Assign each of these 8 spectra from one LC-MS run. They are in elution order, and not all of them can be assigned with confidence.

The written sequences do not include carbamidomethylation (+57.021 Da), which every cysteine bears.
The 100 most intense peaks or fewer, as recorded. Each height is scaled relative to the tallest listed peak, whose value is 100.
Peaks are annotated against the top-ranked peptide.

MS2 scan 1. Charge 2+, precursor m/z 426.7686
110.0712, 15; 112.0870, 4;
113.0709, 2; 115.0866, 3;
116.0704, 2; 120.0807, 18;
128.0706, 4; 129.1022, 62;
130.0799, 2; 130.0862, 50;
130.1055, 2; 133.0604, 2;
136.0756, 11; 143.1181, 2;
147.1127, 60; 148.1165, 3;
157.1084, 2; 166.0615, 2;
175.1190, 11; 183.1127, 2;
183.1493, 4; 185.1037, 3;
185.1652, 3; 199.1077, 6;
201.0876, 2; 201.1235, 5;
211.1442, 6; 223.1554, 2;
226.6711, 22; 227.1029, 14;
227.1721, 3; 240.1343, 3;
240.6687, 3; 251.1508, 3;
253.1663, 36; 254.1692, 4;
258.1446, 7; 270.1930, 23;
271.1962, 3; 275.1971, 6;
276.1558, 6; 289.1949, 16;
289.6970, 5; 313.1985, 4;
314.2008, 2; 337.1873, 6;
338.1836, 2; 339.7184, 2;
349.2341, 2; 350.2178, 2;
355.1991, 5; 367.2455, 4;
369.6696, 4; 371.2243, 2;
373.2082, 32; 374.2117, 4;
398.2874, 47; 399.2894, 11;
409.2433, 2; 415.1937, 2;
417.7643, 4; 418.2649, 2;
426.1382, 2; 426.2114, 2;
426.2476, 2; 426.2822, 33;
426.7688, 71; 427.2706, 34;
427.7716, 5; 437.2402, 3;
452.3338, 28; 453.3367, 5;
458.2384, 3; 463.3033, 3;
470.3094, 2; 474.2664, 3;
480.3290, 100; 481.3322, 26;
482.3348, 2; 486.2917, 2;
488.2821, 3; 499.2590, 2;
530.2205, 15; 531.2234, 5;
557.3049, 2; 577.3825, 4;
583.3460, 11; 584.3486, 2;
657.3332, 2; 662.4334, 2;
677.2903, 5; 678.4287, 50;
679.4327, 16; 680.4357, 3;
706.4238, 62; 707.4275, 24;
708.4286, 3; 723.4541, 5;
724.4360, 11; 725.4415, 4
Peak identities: 147.1127 y1; 276.1558 y2; 373.2082 y3; 486.2917 y4; 583.3460 y5; 270.1930 b2; 367.2455 b3; 480.3290 b4; 240.6687 b4^2+; 577.3825 b5; 289.1949 b5^2+; 706.4238 b6; 129.1022 y1-18; 130.0862 y1-17; 258.1446 y2-18; 355.1991 y3-18; 253.1663 b2-17; 349.2341 b3-18; 350.2178 b3-17; 463.3033 b4-17; 452.3338 a4; 678.4287 a6; 417.7643 precursor-18^2+; 426.7688 precursor^2+; 183.1493 int PL-28; 199.1077 int PE-28; 211.1442 int PL; 227.1029 int PE; 437.2402 int PLPE; 112.0870 imm. R-17; 130.1055 y1-18 isotope; 148.1165 y1 isotope; 254.1692 b2-17 isotope; 271.1962 b2 isotope; 289.6970 b5^2+ isotope; 374.2117 y3 isotope; 418.2649 precursor-18^2+ isotope; 427.2706 precursor^2+ isotope; 427.7716 precursor^2+ 2nd isotope; 453.3367 a4 isotope; 481.3322 b4 isotope; 482.3348 b4 2nd isotope; 584.3486 y5 isotope; 679.4327 a6 isotope; 680.4357 a6 2nd isotope; 707.4275 b6 isotope; 708.4286 b6 2nd isotope
Rank 1: LRPLPEK
Assignment confidence: 99%
Intensity explained: 73%
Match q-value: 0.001

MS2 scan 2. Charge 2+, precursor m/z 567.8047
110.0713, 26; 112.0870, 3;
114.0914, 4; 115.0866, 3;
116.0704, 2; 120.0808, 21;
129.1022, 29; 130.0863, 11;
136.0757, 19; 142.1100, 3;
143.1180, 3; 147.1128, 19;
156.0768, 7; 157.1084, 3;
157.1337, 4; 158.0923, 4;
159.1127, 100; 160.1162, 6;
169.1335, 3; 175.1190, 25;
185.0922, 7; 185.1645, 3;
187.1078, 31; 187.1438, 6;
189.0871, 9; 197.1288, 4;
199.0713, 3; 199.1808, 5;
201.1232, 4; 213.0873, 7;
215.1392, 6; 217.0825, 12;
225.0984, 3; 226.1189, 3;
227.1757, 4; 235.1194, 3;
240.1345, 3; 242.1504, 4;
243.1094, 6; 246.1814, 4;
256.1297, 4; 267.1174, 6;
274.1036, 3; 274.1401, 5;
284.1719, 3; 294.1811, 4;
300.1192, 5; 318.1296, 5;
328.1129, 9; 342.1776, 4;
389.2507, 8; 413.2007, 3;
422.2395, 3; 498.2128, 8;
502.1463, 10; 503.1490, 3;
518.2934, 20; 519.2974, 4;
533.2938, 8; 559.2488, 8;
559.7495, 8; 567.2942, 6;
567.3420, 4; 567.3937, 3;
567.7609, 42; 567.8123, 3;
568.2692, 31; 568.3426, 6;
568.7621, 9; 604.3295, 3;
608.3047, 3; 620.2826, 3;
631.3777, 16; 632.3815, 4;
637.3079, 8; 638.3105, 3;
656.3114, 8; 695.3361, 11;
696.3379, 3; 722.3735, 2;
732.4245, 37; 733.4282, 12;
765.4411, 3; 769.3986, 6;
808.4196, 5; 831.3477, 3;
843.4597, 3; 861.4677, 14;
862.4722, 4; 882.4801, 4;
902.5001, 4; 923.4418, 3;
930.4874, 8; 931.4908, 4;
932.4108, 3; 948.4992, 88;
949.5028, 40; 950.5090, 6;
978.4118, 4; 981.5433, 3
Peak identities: 175.1190 y1; 389.2507 y3; 518.2934 y4; 631.3777 y5; 732.4245 y6; 861.4677 y7; 948.4992 y8; 187.1078 b2; 274.1401 b3; 157.1084 y1-18; 158.0923 y1-17; 843.4597 y7-18; 930.4874 y8-18; 256.1297 b3-18; 159.1127 a2; 187.1438 int TI-28; 189.0871 int SE-28; 197.1288 int TI-18; 199.0713 int SE-18; 215.1392 int TI; 217.0825 int SE; 300.1192 int SET-18; 318.1296 int SET; 112.0870 imm. R-17; 160.1162 a2 isotope; 519.2974 y4 isotope; 632.3815 y5 isotope; 733.4282 y6 isotope; 862.4722 y7 isotope; 931.4908 y8-18 isotope; 949.5028 y8 isotope; 950.5090 y8 2nd isotope
Rank 1: SVSETIETIR
Assignment confidence: 99%
Intensity explained: 51%
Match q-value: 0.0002

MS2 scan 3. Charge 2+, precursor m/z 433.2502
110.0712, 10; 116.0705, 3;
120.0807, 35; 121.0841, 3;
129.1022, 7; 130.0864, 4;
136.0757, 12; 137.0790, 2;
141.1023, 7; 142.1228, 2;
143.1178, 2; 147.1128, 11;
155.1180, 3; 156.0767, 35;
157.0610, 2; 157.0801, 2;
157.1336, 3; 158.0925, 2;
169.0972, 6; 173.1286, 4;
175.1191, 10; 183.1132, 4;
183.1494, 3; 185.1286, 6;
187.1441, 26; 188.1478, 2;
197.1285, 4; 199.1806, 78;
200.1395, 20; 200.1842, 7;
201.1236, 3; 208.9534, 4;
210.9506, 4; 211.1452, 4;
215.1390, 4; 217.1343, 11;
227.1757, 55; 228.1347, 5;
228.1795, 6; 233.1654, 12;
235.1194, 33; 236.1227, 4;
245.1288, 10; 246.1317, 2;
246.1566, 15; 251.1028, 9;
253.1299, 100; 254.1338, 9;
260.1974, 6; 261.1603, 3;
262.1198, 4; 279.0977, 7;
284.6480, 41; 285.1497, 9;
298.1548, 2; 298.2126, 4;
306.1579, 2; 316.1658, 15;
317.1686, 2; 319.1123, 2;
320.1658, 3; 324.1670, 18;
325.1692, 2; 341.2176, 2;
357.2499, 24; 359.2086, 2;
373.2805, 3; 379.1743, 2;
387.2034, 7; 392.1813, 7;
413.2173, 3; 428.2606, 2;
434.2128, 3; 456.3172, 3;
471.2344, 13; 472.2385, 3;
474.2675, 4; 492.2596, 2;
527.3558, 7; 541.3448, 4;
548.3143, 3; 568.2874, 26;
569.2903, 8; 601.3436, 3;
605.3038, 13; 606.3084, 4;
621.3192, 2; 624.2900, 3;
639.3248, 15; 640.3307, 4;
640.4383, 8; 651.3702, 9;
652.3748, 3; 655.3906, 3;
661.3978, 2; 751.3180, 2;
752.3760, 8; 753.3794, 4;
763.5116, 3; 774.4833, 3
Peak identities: 156.0767 y1; 253.1299 y2; 324.1670 y3; 471.2344 y4; 568.2874 y5; 284.6480 y5^2+; 639.3248 y6; 320.1658 y6^2+; 227.1757 b2; 298.2126 b3; 235.1194 y2-18; 306.1579 y3-18; 199.1806 a2; 141.1023 int AP-28; 157.1336 int LA-28; 169.0972 int AP; 185.1286 int LA; 217.1343 int PF-28; 245.1288 int PF; 316.1658 int APF; 387.2034 int APFA; 413.2173 int PFAP; 110.0712 imm. H; 120.0807 imm. F; 121.0841 imm. F isotope; 157.0801 y1 isotope; 200.1842 a2 isotope; 228.1795 b2 isotope; 236.1227 y2-18 isotope; 246.1317 int PF isotope; 254.1338 y2 isotope; 285.1497 y5^2+ isotope; 317.1686 int APF isotope; 325.1692 y3 isotope; 472.2385 y4 isotope; 569.2903 y5 isotope; 640.3307 y6 isotope
Rank 1: ILAPFAPH
Assignment confidence: 70%
Could also be: LLAPFAPH (30%)
These differ only by I and L, which have the same mass.

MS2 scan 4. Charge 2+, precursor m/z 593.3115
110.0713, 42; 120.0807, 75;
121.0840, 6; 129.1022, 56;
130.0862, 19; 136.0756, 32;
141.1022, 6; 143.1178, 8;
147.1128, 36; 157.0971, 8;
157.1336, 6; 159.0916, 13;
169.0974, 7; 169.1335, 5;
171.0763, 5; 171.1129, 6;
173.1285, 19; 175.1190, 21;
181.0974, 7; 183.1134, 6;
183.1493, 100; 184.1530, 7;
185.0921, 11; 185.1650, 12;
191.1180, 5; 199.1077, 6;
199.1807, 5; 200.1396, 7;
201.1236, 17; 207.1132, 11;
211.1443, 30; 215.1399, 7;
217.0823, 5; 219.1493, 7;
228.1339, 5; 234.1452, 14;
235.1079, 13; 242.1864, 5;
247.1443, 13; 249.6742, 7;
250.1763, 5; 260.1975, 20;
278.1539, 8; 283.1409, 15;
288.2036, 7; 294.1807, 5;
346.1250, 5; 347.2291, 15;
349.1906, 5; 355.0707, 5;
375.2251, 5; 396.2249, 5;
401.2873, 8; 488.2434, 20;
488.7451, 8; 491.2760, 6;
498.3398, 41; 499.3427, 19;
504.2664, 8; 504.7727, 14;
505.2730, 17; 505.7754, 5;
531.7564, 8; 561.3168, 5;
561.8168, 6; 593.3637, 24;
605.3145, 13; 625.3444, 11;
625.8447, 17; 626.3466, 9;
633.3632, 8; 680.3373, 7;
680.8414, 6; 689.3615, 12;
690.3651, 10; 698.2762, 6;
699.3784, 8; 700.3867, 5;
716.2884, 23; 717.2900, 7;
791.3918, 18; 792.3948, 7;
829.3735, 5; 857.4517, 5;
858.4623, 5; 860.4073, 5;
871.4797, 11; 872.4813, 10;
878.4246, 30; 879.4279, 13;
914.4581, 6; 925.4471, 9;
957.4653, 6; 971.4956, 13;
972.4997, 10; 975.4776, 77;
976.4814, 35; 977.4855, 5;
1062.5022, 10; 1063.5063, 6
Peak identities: 147.1128 y1; 260.1975 y2; 375.2251 y3; 504.2664 y4; 605.3145 y5; 791.3918 y6; 878.4246 y7; 975.4776 y8; 488.2434 y8^2+; 211.1443 b2; 129.1022 y1-18; 130.0862 y1-17; 242.1864 y2-18; 860.4073 y7-18; 957.4653 y8-18; 183.1493 a2; 346.1250 int TED; 716.2884 int PSWTED; 159.0916 imm. W; 184.1530 a2 isotope; 488.7451 y8^2+ isotope; 717.2900 int PSWTED isotope; 792.3948 y6 isotope; 879.4279 y7 isotope; 976.4814 y8 isotope; 977.4855 y8 2nd isotope
Rank 1: PLPSWTEDLK
Assignment confidence: 99%
Intensity explained: 41%
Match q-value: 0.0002

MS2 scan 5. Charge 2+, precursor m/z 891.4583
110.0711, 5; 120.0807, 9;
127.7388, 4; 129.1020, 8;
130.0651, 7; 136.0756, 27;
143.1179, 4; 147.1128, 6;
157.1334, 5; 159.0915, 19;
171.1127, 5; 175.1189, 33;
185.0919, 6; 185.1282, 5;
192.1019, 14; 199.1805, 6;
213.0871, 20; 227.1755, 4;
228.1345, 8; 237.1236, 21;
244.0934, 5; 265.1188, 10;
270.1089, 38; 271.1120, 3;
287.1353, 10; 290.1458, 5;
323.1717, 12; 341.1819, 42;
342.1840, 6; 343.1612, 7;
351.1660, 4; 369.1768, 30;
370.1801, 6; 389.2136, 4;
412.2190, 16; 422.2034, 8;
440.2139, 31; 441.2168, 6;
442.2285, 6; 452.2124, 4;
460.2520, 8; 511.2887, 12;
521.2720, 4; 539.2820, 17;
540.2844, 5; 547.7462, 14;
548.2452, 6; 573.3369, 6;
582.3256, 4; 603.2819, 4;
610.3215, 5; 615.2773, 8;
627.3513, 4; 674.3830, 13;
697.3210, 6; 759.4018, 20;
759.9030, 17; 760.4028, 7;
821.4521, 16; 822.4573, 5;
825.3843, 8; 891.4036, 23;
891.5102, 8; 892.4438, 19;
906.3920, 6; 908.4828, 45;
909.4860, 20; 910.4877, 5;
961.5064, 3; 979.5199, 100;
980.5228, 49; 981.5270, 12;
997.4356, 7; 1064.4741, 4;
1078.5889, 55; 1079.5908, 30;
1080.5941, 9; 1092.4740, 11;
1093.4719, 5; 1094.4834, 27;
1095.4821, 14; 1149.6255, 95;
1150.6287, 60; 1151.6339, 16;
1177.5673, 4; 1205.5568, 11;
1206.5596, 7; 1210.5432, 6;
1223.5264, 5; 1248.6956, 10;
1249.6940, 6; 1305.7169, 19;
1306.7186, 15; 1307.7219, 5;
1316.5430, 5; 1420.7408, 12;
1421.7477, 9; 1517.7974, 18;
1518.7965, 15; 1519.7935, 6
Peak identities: 175.1189 y1; 290.1458 y2; 389.2136 y3; 460.2520 y4; 573.3369 y5; 674.3830 y6; 821.4521 y7; 908.4828 y8; 979.5199 y9; 1078.5889 y10; 1149.6255 y11; 1248.6956 y12; 1305.7169 y13; 1420.7408 y14; 1517.7974 y15; 759.4018 y15^2+; 265.1188 b2; 961.5064 y9-18; 615.2773 b6-18; 237.1236 a2; 143.1179 int VA-28; 157.1334 int LA-28; 171.1127 int VA; 185.0919 int PN[Deamidated]-28; 185.1282 int LA; 213.0871 int PN[Deamidated]; 228.1345 int GVA; 270.1089 int PN[Deamidated]G; 343.1612 int N[Deamidated]GVA; 369.1768 int PN[Deamidated]GV; 440.2139 int PN[Deamidated]GVA; 539.2820 int PN[Deamidated]GVAV; 120.0807 imm. F; 136.0756 imm. Y; 271.1120 int PN[Deamidated]G isotope; 370.1801 int PN[Deamidated]GV isotope; 441.2168 int PN[Deamidated]GVA isotope; 540.2844 int PN[Deamidated]GVAV isotope; 759.9030 y15^2+ isotope; 760.4028 y15^2+ 2nd isotope; 822.4573 y7 isotope; 909.4860 y8 isotope; 910.4877 y8 2nd isotope; 980.5228 y9 isotope; 981.5270 y9 2nd isotope; 1079.5908 y10 isotope; 1080.5941 y10 2nd isotope; 1150.6287 y11 isotope; 1151.6339 y11 2nd isotope; 1249.6940 y12 isotope; 1306.7186 y13 isotope; 1307.7219 y13 2nd isotope; 1421.7477 y14 isotope; 1518.7965 y15 isotope; 1519.7935 y15 2nd isotope
Rank 1: YTPN[Deamidated]GVAVASFTLAVDR
Assignment confidence: 99%
Intensity explained: 71%
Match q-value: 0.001

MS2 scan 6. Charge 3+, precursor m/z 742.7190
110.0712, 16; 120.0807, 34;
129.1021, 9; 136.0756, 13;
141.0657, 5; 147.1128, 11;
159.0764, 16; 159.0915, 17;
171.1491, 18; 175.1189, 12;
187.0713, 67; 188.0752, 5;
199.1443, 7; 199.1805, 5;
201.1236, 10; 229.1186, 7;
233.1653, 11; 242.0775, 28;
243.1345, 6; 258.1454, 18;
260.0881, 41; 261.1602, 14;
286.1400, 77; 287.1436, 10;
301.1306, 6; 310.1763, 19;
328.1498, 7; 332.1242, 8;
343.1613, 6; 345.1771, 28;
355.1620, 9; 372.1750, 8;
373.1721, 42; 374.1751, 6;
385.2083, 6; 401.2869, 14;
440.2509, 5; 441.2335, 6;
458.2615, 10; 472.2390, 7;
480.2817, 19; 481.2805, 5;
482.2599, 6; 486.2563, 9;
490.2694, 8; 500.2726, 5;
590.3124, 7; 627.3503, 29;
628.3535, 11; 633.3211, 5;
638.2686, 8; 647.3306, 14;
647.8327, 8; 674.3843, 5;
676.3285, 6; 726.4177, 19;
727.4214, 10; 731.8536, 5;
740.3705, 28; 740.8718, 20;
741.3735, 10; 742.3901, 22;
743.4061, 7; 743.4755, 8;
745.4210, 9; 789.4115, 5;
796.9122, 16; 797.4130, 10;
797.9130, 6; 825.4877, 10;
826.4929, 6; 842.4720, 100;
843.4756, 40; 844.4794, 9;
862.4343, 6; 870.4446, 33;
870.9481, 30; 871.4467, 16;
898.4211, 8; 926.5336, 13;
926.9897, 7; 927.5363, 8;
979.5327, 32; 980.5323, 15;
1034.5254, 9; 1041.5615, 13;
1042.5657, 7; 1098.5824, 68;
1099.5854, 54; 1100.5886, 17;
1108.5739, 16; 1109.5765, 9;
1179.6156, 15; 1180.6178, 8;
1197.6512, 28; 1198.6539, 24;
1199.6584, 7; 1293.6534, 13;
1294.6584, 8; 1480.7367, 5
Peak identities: 175.1189 y1; 401.2869 y3; 674.3843 y6; 745.4210 y7; 842.4720 y8; 979.5327 y9; 490.2694 y9^2+; 1108.5739 y10; 1179.6156 y11; 590.3124 y11^2+; 1293.6534 y12; 647.3306 y12^2+; 740.3705 y13^2+; 796.9122 y14^2+; 870.4446 y15^2+; 926.9897 y16^2+; 260.0881 b3; 373.1721 b4; 486.2563 b5; 633.3211 b6; 242.0775 b3-18; 355.1620 b4-18; 731.8536 b13-18^2+; 345.1771 a4; 458.2615 a5; 141.0657 int AS-18; 159.0764 int AS; 201.1236 int DL-28; 229.1186 int DL; 233.1653 int IF-28; 261.1602 int IF; 301.1306 int WN; 110.0712 imm. H; 120.0807 imm. F; 159.0915 imm. W; 374.1751 b4 isotope; 647.8327 y12^2+ isotope; 740.8718 y13^2+ isotope; 741.3735 y13^2+ 2nd isotope; 797.4130 y14^2+ isotope; 797.9130 y14^2+ 2nd isotope; 843.4756 y8 isotope; 844.4794 y8 2nd isotope; 870.9481 y15^2+ isotope; 871.4467 y15^2+ 2nd isotope; 980.5323 y9 isotope; 1109.5765 y10 isotope; 1180.6178 y11 isotope; 1294.6584 y12 isotope
Rank 1: GSDLIFLWNAEHPAASDLIR isolated at M+1
Assignment confidence: 99%
Intensity explained: 52%
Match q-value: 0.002

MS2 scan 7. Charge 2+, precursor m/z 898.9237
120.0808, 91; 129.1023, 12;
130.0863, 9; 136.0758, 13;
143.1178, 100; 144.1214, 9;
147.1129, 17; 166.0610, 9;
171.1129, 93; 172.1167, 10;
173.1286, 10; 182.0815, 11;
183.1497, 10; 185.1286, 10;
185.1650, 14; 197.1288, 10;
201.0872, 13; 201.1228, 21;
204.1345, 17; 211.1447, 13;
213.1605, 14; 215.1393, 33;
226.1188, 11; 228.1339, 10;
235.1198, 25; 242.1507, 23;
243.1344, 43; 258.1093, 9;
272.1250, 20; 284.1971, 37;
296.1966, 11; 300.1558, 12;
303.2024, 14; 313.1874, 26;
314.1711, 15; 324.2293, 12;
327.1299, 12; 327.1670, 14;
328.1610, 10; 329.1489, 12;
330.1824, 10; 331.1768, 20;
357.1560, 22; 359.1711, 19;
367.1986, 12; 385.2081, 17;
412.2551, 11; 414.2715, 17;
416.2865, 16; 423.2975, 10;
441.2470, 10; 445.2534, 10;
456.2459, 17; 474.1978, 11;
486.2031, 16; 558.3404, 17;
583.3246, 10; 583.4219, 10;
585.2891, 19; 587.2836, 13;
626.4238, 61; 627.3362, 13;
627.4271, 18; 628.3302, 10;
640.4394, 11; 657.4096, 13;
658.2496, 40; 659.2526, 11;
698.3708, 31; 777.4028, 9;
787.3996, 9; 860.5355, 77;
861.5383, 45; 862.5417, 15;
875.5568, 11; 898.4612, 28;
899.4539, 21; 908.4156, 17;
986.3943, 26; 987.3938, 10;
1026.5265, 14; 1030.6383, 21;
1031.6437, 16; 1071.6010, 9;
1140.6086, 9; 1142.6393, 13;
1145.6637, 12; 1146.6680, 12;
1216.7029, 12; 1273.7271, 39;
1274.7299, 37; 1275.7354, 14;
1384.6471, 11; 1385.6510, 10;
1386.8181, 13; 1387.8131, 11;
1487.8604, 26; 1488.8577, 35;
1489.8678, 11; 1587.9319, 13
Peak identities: 182.0815 y1; 329.1489 y2; 986.3943 y8; 201.0872 b2; 272.1250 b3; 385.2081 b4; 456.2459 b5; 585.2891 b6; 698.3708 b7; 367.1986 b4-18; 120.0808 imm. F; 136.0758 imm. Y; 987.3938 y8 isotope
Rank 1: EAALAELLPMQEGDFY
Assignment confidence: 95%
Intensity explained: 15%
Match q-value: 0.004

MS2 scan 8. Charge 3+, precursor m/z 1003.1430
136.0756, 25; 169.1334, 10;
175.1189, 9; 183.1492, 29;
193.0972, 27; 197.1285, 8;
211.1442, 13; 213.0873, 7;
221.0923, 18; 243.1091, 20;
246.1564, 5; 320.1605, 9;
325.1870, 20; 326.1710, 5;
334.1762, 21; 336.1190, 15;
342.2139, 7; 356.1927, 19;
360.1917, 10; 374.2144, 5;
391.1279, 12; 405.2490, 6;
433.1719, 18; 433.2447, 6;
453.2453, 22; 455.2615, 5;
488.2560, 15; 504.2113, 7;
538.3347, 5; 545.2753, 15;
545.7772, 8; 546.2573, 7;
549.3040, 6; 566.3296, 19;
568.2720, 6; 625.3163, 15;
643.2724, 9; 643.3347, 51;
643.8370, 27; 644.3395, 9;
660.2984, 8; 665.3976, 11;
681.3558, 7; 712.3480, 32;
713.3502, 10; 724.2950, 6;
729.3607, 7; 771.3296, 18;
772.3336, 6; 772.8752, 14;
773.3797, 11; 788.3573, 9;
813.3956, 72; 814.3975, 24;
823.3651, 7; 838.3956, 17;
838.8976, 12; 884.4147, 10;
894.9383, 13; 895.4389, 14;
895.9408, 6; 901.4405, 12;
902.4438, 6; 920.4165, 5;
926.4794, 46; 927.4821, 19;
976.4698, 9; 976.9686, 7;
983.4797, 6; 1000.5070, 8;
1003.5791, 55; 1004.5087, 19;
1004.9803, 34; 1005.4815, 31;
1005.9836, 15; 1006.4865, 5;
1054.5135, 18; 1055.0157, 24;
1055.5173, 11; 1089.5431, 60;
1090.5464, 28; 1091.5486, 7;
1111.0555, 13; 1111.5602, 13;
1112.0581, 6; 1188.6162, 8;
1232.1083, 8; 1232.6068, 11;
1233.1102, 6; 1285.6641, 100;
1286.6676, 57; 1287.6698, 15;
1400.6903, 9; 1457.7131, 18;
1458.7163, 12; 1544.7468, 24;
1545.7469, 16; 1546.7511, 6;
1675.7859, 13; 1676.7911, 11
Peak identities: nothing assigned
Rank 1: unassigned

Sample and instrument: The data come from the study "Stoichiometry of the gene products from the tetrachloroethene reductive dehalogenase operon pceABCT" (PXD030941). organism=Dehalobacter restrictus. Peptides were produced with trypsin as the protease. Run on Orbitrap Exploris 480, fragmented with HCD.